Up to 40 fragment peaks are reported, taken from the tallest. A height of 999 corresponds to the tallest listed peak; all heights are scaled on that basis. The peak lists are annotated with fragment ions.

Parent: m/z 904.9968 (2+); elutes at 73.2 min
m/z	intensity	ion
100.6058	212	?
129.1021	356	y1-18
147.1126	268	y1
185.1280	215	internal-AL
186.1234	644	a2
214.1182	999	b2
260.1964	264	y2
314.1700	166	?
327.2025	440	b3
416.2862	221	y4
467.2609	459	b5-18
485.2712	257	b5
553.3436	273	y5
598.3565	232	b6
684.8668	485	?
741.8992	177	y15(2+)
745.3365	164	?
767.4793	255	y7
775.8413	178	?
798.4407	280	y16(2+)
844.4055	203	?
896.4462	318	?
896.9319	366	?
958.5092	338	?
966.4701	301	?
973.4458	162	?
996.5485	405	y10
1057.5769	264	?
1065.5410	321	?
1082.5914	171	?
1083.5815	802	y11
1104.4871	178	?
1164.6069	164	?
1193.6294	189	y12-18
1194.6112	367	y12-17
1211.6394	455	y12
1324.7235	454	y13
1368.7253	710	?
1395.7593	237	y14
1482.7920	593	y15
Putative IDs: {"NVISALQSGGN[+0.9840]TLHGVLK": 0.50, "NVISALQSGGN[+0.9840]TIHGVLK": 0.50}
I/L variants: identical fragment masses.
Precursor neutral mass: 1807.979 Da

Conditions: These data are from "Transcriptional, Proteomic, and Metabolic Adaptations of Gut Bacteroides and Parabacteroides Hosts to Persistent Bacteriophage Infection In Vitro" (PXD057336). Enzyme used for proteolysis: trypsin. Instrument: Orbitrap Exploris 480, HCD.